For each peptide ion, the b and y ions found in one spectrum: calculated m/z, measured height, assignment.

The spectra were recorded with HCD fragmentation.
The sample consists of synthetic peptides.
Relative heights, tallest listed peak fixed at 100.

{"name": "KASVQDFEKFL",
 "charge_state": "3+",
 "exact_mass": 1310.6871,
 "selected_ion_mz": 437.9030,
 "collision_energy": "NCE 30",
 "moz": [132.102, 200.139, 257.653, 279.170, 287.171, 315.166, 342.192, 386.240, 407.265, 514.298, 536.308, 590.803, 629.325, 683.376, 776.394, 798.403, 905.436, 1033.531],
 "RelativeIntensity": [51, 20, 11, 19, 17, 9, 16, 100, 40, 14, 43, 7, 55, 17, 3, 18, 7, 2],
 "annotation": ["y1", "b2", "b5++", "y2", "b3", "b6++", "y5++", "b4", "y3", "b5", "y4", "b10++", "b6", "y5", "b7", "y6", "b8", "b9"]}

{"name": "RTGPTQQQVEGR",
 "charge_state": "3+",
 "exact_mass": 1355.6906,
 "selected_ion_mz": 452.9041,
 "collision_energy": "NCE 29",
 "moz": [158.092, 175.119, 181.095, 206.619, 230.629, 232.140, 258.156, 294.659, 315.178, 321.172, 358.688, 361.183, 385.201, 412.230, 449.230, 460.251, 498.765, 513.278, 588.310, 641.337, 716.369, 769.395, 844.427, 897.454, 945.475],
 "RelativeIntensity": [3, 7, 1, 5, 4, 46, 8, 1, 67, 10, 2, 69, 15, 4, 9, 100, 2, 65, 72, 54, 51, 16, 3, 7, 1],
 "annotation": ["b3++", "y1", "y3++", "b4++", "y4++", "y2", "b2", "y5++", "b3", "b6++", "y6++", "y3", "b7++", "b4", "b8++", "y4", "b9++", "b5", "y5", "b6", "y6", "b7", "y7", "b8", "y8"]}

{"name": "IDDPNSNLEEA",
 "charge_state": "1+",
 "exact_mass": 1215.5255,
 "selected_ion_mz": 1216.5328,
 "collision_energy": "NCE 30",
 "moz": [344.145, 441.198, 555.241, 575.267, 642.273, 756.316, 869.400, 873.395, 998.443, 1127.485],
 "RelativeIntensity": [29, 11, 35, 9, 48, 100, 77, 51, 18, 10],
 "annotation": ["b3", "b4", "b5", "y5", "b6", "b7", "b8", "y8", "b9", "b10"]}

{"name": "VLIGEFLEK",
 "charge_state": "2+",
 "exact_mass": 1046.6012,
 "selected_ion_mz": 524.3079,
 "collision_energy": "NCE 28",
 "moz": [147.113, 213.160, 276.155, 326.244, 389.239, 418.232, 474.774, 536.308, 665.350, 722.372, 835.456, 948.540],
 "RelativeIntensity": [1, 40, 3, 2, 3, 7, 2, 5, 3, 52, 100, 12],
 "annotation": ["y1", "b2", "y2", "b3", "y3", "y7++", "y8++", "y4", "y5", "y6", "y7", "y8"]}

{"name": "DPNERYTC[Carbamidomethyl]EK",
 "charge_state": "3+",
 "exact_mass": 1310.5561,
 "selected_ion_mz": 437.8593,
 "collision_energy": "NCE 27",
 "moz": [147.113, 213.087, 269.121, 276.155, 306.640, 428.703, 436.186, 493.224, 537.234, 550.245, 598.772, 700.297],
 "RelativeIntensity": [7, 5, 2, 3, 1, 8, 16, 20, 12, 100, 29, 4],
 "annotation": ["y1", "b2", "y4++", "y2", "b5++", "y6++", "y3", "y7++", "y4", "y8++", "y9++", "y5"]}

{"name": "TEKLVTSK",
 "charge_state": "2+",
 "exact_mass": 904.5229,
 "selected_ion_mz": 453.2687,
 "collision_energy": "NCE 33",
 "moz": [147.113, 231.098, 234.145, 335.193, 338.224, 359.193, 402.745, 434.261, 472.277, 547.345, 571.345, 675.440, 804.483],
 "RelativeIntensity": [100, 20, 40, 33, 10, 9, 6, 31, 13, 50, 7, 52, 10],
 "annotation": ["y1", "b2", "y2", "y3", "y6++", "b3", "y7++", "y4", "b4", "y5", "b5", "y6", "y7"]}

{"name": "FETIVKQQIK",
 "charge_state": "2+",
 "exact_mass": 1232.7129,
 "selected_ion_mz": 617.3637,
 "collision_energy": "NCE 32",
 "moz": [147.113, 260.197, 277.118, 322.708, 372.242, 378.166, 388.255, 428.784, 479.308, 487.769, 491.250, 516.314, 543.830, 590.318, 644.409, 718.413, 743.477, 846.472, 856.561, 957.609, 974.531, 1086.652, 1087.615],
 "RelativeIntensity": [28, 12, 88, 2, 10, 55, 11, 10, 61, 2, 9, 30, 21, 5, 70, 2, 100, 6, 35, 69, 11, 8, 7],
 "annotation": ["y1", "y2", "b2", "y5++", "y6++", "b3", "y3", "y7++", "y8++", "b8++", "b4", "y4", "y9++", "b5", "y5", "b6", "y6", "b7", "y7", "y8", "b8", "y9", "b9"]}

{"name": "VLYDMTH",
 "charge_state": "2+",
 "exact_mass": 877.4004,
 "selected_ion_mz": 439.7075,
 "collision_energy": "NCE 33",
 "moz": [156.077, 213.160, 257.124, 388.165, 503.192, 666.255, 779.339],
 "RelativeIntensity": [100, 17, 48, 20, 27, 52, 14],
 "annotation": ["y1", "b2", "y2", "y3", "y4", "y5", "y6"]}

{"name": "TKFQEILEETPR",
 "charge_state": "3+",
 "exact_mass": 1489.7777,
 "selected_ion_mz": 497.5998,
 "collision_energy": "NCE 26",
 "moz": [175.119, 230.150, 272.172, 317.663, 372.698, 373.219, 374.205, 430.747, 502.262, 505.277, 631.305, 634.320, 695.372, 744.389, 747.404, 857.473, 860.488, 986.515, 989.530],
 "RelativeIntensity": [3, 7, 15, 9, 14, 21, 8, 3, 53, 5, 100, 45, 2, 60, 51, 3, 11, 2, 3],
 "annotation": ["y1", "b2", "y2", "b5++", "y6++", "y3", "b6++", "b7++", "y4", "b4", "y5", "b5", "y11++", "y6", "b6", "y7", "b7", "y8", "b8"]}

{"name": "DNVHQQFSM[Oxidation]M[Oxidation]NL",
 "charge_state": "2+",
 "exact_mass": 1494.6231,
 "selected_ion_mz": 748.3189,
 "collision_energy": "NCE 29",
 "moz": [132.102, 230.077, 246.145, 329.146, 361.664, 393.180, 435.199, 466.204, 478.715, 540.216, 552.232, 594.263, 625.750, 627.248, 682.772, 722.322, 774.316, 869.390, 956.422, 1103.458, 1167.492, 1250.493],
 "RelativeIntensity": [4, 30, 30, 5, 2, 43, 5, 38, 9, 15, 23, 49, 15, 14, 9, 84, 6, 100, 35, 32, 3, 11],
 "annotation": ["y1", "b2", "y2", "b3", "b6++", "y3", "b7++", "b4", "b8++", "y4", "b9++", "b5", "b10++", "y5", "b11++", "b6", "y6", "b7", "b8", "b9", "y9", "b10"]}

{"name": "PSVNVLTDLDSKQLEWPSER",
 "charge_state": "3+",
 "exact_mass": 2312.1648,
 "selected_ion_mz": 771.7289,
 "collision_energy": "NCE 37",
 "moz": [175.119, 185.092, 284.160, 391.194, 398.203, 488.246, 497.272, 610.356, 674.326, 711.404, 803.368, 826.430, 852.415, 908.957, 916.452, 958.492, 1044.511, 1108.563, 1172.606, 1259.638, 1374.665, 1487.749, 1602.776, 1703.823],
 "RelativeIntensity": [47, 64, 16, 7, 45, 100, 24, 9, 86, 4, 50, 6, 5, 5, 60, 5, 48, 6, 14, 27, 21, 9, 7, 8],
 "annotation": ["y1", "b2", "b3", "y3", "b4", "y4", "b5", "b6", "y5", "b7", "y6", "b8", "y14++", "y15++", "y7", "y16++", "y8", "y19++", "y9", "y10", "y11", "y12", "y13", "y14"]}

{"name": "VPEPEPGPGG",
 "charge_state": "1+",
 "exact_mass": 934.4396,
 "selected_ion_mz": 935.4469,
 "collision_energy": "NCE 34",
 "moz": [197.128, 230.114, 287.135, 326.171, 384.188, 423.224, 513.230, 552.266, 610.283, 649.319, 706.341, 739.326, 836.378, 860.415],
 "RelativeIntensity": [3, 14, 7, 8, 100, 2, 1, 26, 30, 1, 6, 3, 9, 1],
 "annotation": ["b2", "y3", "y4", "b3", "y5", "b4", "y6", "b5", "y7", "b6", "b7", "y8", "y9", "b9"]}

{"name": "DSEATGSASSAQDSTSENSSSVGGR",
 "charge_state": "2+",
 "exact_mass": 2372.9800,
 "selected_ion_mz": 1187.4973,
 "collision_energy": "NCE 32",
 "moz": [175.119, 203.066, 232.140, 289.162, 332.109, 388.230, 403.146, 475.262, 504.194, 561.215, 562.294, 648.247, 649.326, 719.284, 763.369, 806.316, 892.412, 935.904, 964.385, 979.444, 986.428, 1080.492, 1092.444, 1167.524, 1282.551, 1410.609, 1481.646, 1568.678, 1655.710, 1726.747, 1813.779, 1870.801, 1971.849],
 "RelativeIntensity": [11, 10, 19, 100, 24, 26, 26, 35, 16, 9, 30, 15, 38, 13, 49, 11, 27, 2, 4, 58, 4, 36, 2, 71, 70, 57, 41, 46, 64, 23, 9, 19, 7],
 "annotation": ["y1", "b2", "y2", "y3", "b3", "y4", "b4", "y5", "b5", "b6", "y6", "b7", "y7", "b8", "y8", "b9", "y9", "y20++", "b11", "y10", "y21++", "y11", "b12", "y12", "y13", "y14", "y15", "y16", "y17", "y18", "y19", "y20", "y21"]}